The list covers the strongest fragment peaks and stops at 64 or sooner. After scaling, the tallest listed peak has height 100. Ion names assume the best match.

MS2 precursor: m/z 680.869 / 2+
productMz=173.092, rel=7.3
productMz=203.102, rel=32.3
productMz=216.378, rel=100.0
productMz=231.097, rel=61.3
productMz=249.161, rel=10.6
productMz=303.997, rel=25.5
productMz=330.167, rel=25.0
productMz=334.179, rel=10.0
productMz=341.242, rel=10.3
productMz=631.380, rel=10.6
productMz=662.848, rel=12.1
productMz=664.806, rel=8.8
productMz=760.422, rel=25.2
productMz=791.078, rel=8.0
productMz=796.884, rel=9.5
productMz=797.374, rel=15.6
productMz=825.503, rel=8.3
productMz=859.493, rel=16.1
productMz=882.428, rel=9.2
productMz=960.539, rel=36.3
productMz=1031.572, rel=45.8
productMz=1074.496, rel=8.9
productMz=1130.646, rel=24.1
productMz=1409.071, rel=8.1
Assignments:
631.380	y5
760.422	y6
859.493	y7
960.539	y8
1031.572	y9
1130.646	y10
231.097	b2
330.167	b3
203.102	a2
173.092	int AT
Top candidate: TEVATVETELLR (firm)
Mods: none; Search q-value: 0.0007; Source protein: YjeF N-terminal domain-containing 3 (yjefn3, Q1LVI2); Measured neutral mass: 1359.723 Da; Residues the ladder does not order: T1-E2, T8-R12

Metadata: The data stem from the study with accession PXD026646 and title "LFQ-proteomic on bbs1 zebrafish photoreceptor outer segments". The sample is from Danio rerio. The sample: material: photoreceptor outer segments (retina); genotype: wild type sibling; time: adult, 5 months; extract: sucrose gradient enriched outer segments. Proteins were cut into peptides with trypsin. The instrument was Q Exactive HF, and the fragmentation method was HCD.